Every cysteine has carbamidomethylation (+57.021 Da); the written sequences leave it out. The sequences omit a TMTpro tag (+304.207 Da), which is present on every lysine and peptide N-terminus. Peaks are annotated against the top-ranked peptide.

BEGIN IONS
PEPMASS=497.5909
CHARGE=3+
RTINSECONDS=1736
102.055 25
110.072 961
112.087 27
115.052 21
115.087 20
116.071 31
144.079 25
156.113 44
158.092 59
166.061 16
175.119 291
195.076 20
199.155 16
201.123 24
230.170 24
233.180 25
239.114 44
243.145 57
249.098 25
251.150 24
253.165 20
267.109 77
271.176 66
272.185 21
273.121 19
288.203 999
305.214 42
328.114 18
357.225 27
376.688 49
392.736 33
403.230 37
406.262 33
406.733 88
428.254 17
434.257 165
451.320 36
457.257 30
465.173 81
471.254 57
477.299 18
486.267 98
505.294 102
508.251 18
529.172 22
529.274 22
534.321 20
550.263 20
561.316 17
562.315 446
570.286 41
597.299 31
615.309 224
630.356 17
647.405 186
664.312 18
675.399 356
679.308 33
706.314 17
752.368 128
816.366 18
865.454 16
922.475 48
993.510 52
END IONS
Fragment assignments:
175.119 y1 +R
288.203 y2 +I
403.230 y3 +D
550.263 y4 +M(ox)
679.308 y5 +E
816.366 y6 +H
434.257 b1 +E
505.294 b2 +A
562.315 b3 +G
675.399 b4 +L
406.733 b5^2 +H
471.254 b6^2 +E
158.092 y1-17
271.176 y2-17
486.267 y4-64
615.309 y5-64
752.368 y6-64
865.454 y7-64
922.475 y8-64
993.510 y9-64
406.262 a1
477.299 a2
534.321 a3
647.405 a4
239.114 internal HE-28
249.098 internal HE-18
251.150 internal LH
267.109 internal HE
529.172 internal HEM(ox)D
102.055 Imm-E
110.072 Imm-H
112.087 Imm-R-17
305.214 cleaved tag
Best hit: EAGLHEM(ox)DIR (confidence 99%)
Modified residues: oxidation on M7; Chemical formula: C56[13C]7H104N16[15N]2O21S; Theoretical neutral mass: 1489.7520 Da; Error: -0.7 ppm; Matched intensity: 85%; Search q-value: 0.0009; Source protein: Filamin-A (FLNA, P21333); Location: 1836-1845; Specificity: one end was not made by the enzyme

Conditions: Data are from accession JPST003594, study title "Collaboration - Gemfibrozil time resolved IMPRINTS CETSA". Source species: Homo sapiens. Recorded for this sample: strain: PC3; fraction: 18. Protein cleavage by trypsin. Instrument: Q Exactive; fragmentation: HCD.